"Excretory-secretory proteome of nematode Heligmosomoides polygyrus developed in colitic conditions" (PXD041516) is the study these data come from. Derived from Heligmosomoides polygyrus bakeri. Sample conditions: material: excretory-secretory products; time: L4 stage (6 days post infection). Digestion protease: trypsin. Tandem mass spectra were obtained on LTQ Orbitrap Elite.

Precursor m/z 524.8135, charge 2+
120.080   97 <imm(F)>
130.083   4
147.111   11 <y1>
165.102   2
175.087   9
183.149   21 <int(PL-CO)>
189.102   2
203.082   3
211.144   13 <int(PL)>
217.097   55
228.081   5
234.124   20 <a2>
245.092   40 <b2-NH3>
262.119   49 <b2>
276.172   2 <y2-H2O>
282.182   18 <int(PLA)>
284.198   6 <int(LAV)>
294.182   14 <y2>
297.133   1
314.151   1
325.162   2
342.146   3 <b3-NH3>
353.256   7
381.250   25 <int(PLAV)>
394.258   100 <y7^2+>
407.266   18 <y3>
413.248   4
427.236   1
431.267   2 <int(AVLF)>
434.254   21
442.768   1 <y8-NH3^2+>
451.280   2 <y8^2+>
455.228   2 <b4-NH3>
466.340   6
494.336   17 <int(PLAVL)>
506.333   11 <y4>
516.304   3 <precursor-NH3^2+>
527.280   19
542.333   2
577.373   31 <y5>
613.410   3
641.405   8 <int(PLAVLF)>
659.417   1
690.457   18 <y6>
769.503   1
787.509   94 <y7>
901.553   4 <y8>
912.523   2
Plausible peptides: {"FNPLAVLFK": "near certain"}
Residues whose order the peaks leave open: none